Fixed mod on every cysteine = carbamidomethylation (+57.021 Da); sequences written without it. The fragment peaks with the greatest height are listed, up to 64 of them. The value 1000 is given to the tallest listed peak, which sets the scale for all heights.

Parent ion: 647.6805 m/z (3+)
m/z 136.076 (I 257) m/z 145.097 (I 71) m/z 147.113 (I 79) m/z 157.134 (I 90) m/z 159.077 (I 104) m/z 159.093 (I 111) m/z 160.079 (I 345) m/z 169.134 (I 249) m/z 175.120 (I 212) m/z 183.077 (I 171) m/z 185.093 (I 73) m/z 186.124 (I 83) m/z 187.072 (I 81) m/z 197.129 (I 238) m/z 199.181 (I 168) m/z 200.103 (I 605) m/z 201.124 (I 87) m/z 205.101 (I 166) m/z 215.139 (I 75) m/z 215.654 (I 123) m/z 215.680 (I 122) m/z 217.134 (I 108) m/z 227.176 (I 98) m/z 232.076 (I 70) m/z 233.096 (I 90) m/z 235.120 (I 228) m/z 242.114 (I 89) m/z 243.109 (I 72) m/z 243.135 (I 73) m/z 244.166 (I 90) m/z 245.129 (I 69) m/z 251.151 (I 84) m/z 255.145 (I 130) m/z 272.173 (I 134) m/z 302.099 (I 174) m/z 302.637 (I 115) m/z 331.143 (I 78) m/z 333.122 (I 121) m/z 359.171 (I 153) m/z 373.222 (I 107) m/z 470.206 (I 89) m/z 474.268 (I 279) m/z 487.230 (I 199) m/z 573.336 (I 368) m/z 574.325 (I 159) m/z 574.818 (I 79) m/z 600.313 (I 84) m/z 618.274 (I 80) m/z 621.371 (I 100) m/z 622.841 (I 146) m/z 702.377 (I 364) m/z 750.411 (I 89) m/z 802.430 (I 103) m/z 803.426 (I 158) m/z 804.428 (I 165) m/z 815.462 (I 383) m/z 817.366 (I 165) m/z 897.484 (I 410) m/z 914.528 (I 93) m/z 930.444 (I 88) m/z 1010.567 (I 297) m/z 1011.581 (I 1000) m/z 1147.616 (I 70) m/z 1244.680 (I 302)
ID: AQMPFNQLPVLEVTTPR - 99%
PTMs: none | Error: +0.4 ppm | Share of listed intensity explained: 42% | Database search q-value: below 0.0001 | Protein: Prostaglandin H2 D isomerase (EmuJ_000459050, A0A068Y500) | Taxon: Echinococcus multilocularis | Observed mass: 1940.020 Da | Order not shown by the fragments: A1-Q2, P4-Q7
Fragment ions:
1011.581 y9
200.103 b2
815.462 y7
573.336 y5
702.377 y6
474.268 y4
175.120 y1
487.230 int(PFNQ)
183.077 b2-17
817.366 b7
359.171 int(PFN)
272.173 y2
255.145 y2-17
373.222 y3
914.528 y8
930.444 b8
600.313 int(PFNQL)
331.143 b3

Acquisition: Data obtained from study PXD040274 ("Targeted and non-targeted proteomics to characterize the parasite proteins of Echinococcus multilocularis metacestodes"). The origin of the sample is Echinococcus multilocularis. The sample: material: metacestode vesicle tissue; method: nanoLC C18, Q Exactive, data-dependent label-free. Digestion of the proteins employed trypsin. The spectra were recorded with HCD fragmentation.